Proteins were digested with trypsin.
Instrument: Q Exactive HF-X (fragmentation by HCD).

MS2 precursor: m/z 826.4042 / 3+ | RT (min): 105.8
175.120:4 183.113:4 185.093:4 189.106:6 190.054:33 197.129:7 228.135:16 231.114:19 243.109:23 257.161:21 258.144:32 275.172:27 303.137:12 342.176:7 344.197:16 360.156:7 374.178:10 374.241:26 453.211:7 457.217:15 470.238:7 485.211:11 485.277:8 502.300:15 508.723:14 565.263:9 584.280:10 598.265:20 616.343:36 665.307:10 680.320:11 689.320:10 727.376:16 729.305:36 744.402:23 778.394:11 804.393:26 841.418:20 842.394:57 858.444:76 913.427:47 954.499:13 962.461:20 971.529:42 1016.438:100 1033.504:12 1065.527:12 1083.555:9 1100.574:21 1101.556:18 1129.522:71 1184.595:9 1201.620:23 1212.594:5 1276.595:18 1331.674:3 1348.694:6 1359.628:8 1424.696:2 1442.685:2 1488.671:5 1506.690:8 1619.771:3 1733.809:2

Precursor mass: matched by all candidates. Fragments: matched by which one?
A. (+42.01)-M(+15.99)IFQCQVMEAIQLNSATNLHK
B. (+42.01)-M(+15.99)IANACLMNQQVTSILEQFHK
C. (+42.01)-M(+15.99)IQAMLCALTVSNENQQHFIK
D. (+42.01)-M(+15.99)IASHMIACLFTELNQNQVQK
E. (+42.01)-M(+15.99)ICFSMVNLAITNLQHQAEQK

D ((+42.01)-M(+15.99)IASHMIACLFTELNQNQVQK).

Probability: 99%
Labelled peaks: 190.05 [b1] | 228.14 [internal LN] | 243.11 [internal NQ] | 257.16 [y2-18] | 258.14 [y2-17] | 275.17 [y2] | 303.14 [b2] | 342.18 [internal NQV] | 374.18 [b3] | 374.24 [y3] | 457.22 [b8^2+] | 470.24 [internal LNQN] | 485.21 [internal NQNQ] | 485.28 [y4-17] | 502.30 [y4] | 508.72 [b9^2+] | 565.26 [b10^2+] | 598.27 [b5] | 616.34 [y5] | 665.31 [b6-64] | 680.32 [b12-18^2+] | 689.32 [b12^2+] | 727.38 [y6-17] | 729.31 [b6] | 744.40 [y6] | 778.39 [b7-64] | 841.42 [y7-17] | 842.39 [b7] | 858.44 [y7] | 913.43 [b8] | 954.50 [y8-17] | 971.53 [y8] | 1016.44 [b9] | 1065.53 [b10-64] | 1083.56 [y9-17] | 1100.57 [y9] | 1129.52 [b10] | 1184.60 [y10-17] | 1201.62 [y10] | 1212.59 [b11-64] | 1276.60 [b11] | 1331.67 [y11-17] | 1348.69 [y11] | 1359.63 [b12-18] | 1442.69 [b13-64] | 1488.67 [b13-18] | 1506.69 [b13] | 1619.77 [b14] | 1733.81 [b15]